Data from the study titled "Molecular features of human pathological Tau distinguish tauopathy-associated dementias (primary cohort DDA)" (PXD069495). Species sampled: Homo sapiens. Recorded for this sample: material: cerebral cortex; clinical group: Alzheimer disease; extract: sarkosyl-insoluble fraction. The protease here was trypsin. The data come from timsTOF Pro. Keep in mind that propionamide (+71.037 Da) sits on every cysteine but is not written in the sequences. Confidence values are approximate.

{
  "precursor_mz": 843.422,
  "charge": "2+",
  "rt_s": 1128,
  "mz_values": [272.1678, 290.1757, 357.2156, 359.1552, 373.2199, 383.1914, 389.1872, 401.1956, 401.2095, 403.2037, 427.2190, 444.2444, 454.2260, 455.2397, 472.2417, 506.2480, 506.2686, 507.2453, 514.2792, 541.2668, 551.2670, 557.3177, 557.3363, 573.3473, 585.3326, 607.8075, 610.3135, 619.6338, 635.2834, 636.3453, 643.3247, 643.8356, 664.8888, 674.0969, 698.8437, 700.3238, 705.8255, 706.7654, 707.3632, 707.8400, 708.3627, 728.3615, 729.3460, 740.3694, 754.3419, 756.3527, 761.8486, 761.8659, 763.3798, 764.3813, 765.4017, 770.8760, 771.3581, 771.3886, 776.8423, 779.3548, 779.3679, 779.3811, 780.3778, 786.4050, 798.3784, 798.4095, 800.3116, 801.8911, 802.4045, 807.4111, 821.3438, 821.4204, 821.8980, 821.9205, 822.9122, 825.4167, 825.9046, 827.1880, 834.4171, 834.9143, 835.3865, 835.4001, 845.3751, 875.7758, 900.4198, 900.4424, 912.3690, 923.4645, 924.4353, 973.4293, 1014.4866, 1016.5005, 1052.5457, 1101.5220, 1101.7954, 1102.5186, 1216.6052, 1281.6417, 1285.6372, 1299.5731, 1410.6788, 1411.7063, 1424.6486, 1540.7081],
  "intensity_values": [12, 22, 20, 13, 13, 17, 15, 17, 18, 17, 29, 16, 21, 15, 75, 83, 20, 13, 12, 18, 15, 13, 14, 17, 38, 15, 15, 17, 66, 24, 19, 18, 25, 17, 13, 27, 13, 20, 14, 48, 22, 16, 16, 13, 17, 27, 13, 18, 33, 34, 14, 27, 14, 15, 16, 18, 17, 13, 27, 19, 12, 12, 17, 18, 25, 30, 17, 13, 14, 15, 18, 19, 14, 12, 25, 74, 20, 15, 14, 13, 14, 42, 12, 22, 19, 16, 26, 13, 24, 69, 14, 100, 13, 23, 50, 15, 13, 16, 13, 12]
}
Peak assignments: b4-H2O (383.1914), b4 (401.2095), a5 (444.2444), b5-H2O (454.2260), b5 (472.2417), y4 (506.2480), y9^2 (551.2670), b6 (585.3326), y10^2 (607.8075), y5 (635.2834), y11^2 (643.3247), y12-H2O^2 (698.8437), y12^2 (707.8400), b14-NH3^2 (761.8486), y6 (763.3798), y13^2 (764.3813), b8 (786.4050), parent-H2O^2 (834.4171), parent-NH3^2 (834.9143), y7 (900.4424), b9 (923.4645), y8 (1014.4866), y9 (1101.5220), b12 (1281.6417), y11 (1285.6372), b13 (1410.6788)
Top candidate: TGLEAISNHKETEEK
Reliability: 0.99
Formula: C70H116N20O28
Bonds covered: 12 of 14
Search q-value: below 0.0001
Protein: SPARC-like protein 1 (SPARCL1, Q14515)
Position in protein: 300-314
Species: Homo sapiens
Measured neutral mass: 1684.829 Da
Order not shown by the fragments: T1-G2, E14-K15